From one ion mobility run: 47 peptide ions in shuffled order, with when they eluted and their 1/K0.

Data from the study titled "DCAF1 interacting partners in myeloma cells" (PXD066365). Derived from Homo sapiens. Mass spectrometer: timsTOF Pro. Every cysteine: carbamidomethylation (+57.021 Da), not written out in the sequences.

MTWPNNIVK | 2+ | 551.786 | 68.6 min | 0.862
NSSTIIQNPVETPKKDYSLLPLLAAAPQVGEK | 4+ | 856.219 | 97.2 min | 1.030
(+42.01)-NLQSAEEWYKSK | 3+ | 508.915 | 58.1 min | 0.785
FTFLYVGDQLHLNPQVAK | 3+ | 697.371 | 96.7 min | 0.934
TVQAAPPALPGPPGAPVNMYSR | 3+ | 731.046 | 84.9 min | 0.872
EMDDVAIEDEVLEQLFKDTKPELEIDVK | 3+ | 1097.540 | 112.4 min | 1.203
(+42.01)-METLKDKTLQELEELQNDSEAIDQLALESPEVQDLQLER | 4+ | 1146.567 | 118.0 min | 1.028
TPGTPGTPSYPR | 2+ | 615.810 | 43.6 min | 0.881
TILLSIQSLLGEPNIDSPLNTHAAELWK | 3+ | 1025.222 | 112.3 min | 1.068
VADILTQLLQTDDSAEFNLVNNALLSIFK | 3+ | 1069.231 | 119.2 min | 1.114
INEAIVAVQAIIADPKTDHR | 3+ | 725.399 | 88.5 min | 0.931
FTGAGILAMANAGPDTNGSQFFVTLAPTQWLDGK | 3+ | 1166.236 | 115.1 min | 1.122
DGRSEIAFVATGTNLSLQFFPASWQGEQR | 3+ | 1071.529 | 109.6 min | 1.044
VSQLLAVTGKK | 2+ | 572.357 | 42.0 min | 0.898
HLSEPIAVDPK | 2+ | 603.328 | 45.4 min | 0.916
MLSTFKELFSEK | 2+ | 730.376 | 84.2 min | 1.009
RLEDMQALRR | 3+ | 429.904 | 38.5 min | 0.742
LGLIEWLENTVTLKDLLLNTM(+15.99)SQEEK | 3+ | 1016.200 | 118.3 min | 1.015
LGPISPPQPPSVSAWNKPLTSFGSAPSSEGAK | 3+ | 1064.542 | 94.6 min | 1.060
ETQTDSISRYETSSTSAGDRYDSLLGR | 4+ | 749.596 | 73.1 min | 0.895
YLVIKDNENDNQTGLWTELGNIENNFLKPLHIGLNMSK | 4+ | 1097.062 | 114.2 min | 1.065
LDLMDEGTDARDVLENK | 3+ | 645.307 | 84.3 min | 0.868
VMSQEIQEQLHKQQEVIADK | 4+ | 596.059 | 68.2 min | 0.833
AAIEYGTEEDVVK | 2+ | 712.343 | 58.7 min | 0.969
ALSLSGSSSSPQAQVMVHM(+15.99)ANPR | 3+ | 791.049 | 90.9 min | 0.970
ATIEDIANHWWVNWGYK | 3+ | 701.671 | 106.9 min | 0.855
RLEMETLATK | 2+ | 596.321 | 46.2 min | 0.893
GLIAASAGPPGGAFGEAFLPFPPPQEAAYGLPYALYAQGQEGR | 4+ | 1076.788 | 115.0 min | 1.164
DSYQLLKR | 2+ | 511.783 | 42.8 min | 0.837
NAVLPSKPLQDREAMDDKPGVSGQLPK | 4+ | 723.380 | 61.6 min | 0.933
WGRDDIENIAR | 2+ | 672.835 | 61.0 min | 0.937
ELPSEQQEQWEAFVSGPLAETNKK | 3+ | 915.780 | 94.4 min | 1.070
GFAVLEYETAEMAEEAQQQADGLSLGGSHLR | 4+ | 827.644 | 108.7 min | 1.035
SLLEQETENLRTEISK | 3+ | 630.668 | 85.3 min | 0.847
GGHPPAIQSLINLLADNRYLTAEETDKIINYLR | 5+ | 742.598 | 113.4 min | 0.950
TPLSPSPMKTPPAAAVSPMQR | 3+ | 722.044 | 66.7 min | 0.861
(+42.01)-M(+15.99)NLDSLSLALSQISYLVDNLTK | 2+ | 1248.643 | 119.4 min | 1.443
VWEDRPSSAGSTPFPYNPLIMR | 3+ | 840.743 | 93.9 min | 0.925
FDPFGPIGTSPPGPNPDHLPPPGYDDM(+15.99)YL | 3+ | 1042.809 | 105.2 min | 1.026
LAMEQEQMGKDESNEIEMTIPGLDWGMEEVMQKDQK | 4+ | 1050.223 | 105.1 min | 1.186
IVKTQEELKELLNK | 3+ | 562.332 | 63.7 min | 0.812
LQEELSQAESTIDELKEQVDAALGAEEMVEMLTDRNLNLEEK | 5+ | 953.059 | 118.6 min | 1.110
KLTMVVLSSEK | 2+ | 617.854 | 53.2 min | 0.920
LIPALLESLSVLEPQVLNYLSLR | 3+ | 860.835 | 119.0 min | 1.089
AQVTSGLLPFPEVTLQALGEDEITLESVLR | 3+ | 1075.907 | 118.9 min | 1.265
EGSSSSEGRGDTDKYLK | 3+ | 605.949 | 31.5 min | 0.851
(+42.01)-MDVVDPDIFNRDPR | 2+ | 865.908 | 96.4 min | 1.073